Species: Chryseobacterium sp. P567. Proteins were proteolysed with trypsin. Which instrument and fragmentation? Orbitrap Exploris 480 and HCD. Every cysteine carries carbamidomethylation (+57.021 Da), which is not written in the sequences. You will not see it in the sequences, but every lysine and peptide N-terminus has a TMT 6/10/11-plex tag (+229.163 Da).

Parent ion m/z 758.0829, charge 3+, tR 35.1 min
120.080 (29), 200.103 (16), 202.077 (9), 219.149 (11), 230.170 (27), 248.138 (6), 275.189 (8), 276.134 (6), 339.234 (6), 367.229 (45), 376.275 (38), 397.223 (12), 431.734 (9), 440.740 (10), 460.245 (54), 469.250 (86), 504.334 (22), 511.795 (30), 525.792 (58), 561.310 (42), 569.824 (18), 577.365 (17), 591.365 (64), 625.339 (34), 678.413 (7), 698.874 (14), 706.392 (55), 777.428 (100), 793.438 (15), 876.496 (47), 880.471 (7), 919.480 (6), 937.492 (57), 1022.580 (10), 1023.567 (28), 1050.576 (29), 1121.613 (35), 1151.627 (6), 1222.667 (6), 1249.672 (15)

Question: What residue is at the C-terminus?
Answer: K (lysine).

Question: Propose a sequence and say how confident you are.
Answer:
1. HPLTDSGLAQFVADSQK - 0.99

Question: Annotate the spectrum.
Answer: 777.428: y(5), 469.250: b(7)^2, 591.365: y(3), 525.792: b(8)^2, 937.492: b(7), 706.392: y(4), 460.245: b(7)-H2O^2, 876.496: y(6), 367.229: b(1), 561.310: b(9)^2, 376.275: y(1), 1121.613: b(9), 625.339: b(10)^2, 1050.576: b(8), 120.080: imm. F, 1023.567: y(7), 230.170: intact tag, 504.334: y(2), 577.365: b(3), 200.103: int(AQ), 793.438: b(5), 1249.672: b(10), 698.874: b(11)^2, 397.223: b(5)^2, 440.740: b(6)^2, 1022.580: a(8), 431.734: b(6)-H2O^2, 880.471: b(6), 678.413: b(4), 1151.627: y(8), 919.480: b(7)-H2O, 276.134: int(QF), 339.234: a(1), 1222.667: y(9), 248.138: int(QF-CO)

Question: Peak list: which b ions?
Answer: b1, b3, b4, b5, b6, b7, b8, b9, b10 and b11.